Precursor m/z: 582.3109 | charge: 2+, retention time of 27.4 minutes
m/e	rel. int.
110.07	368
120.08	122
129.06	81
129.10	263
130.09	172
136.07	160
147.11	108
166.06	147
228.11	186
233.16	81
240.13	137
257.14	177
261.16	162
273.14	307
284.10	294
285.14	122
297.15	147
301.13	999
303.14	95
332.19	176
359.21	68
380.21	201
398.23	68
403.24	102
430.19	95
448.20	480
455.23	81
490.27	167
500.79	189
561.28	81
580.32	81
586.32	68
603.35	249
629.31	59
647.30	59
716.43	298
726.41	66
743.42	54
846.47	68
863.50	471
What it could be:
- YHFLLSAGQK	99%
Modified residues: none
Chemical formula: C55H82N14O14
Calculated monoisotopic mass: 1162.6135 Da
Explained intensity: 62%
Cleavages seen: 7 of 9
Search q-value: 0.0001
Protein: Peptidase S1 domain-containing protein (PRSS46P, G1U3I4)
Protein positions: 200-209
Precursor neutral mass: 1162.607 Da
Peak annotations:
110.07 imm. H
120.08 imm. F
129.06 int. AG
147.11 y1
261.16 int. FL
273.14 a2
285.14 int. HF
301.13 b2
332.19 y3
403.24 y4
430.19 b3-H2O
448.20 b3
500.79 y9^2+
561.28 b4
586.32 y6-NH3
603.35 y6
716.43 y7
846.47 y8-NH3
863.50 y8

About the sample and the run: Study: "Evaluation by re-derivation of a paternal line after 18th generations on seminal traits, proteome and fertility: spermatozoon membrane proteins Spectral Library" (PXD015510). Material from Oryctolagus cuniculus cuniculus was analysed. The sample: strain: paternal line R; material: spermatozoa. Proteolysis: trypsin. MS/MS acquired on TripleTOF 5600.